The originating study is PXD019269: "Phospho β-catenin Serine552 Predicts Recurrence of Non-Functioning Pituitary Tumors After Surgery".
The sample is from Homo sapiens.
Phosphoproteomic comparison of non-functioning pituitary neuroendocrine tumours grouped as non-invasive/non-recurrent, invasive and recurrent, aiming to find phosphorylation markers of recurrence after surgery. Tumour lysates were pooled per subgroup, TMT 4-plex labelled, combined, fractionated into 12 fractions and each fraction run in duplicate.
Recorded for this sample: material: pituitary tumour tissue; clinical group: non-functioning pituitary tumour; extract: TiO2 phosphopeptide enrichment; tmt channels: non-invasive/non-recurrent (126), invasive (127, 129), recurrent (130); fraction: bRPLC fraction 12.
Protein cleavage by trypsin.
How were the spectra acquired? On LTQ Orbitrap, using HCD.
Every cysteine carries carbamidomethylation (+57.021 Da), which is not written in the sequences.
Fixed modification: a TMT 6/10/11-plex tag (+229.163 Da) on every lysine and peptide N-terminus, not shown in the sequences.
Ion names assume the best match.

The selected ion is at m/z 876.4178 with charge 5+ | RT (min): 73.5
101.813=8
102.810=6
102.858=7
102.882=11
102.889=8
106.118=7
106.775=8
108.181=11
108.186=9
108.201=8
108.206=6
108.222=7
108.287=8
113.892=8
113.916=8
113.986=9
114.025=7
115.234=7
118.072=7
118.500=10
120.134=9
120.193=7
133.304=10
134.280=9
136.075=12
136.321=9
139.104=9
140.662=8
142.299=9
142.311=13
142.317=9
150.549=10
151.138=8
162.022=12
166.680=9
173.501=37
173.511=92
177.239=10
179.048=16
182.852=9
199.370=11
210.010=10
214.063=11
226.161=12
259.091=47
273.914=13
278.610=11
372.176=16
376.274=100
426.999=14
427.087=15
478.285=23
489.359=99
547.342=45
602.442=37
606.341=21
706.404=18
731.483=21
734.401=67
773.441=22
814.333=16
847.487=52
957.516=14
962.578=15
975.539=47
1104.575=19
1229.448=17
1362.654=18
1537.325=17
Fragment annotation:
  376.274 y1+
  489.359 y2+
  734.401 b4+
  847.487 b5+
  975.539 b6+
  602.442 y3+
  478.285 b2+
  731.483 y4+
  606.341 b3+
  1104.575 b7+
  706.404 a4+
  1362.654 b9+
  372.176 int(EEL)
  136.075 Y immonium
Peptide call: TFQQIQEEEDDDYPGSYS(ph)PQDPSAGPLLTEELIK [tentative, 40%] / TFQQIQEEEDDDYPGSYSPQDPSAGPLLT(ph)EELIK [speculative, 10%] / TFQQIQEEEDDDYPGS(ph)YSPQDPSAGPLLTEELIK [speculative, 10%] / TFQQIQEEEDDDYPGSYSPQDPS(ph)AGPLLTEELIK [speculative, 10%]
Too few site-determining ions to place the modification firmly.
Neutral mass: 4377.053 Da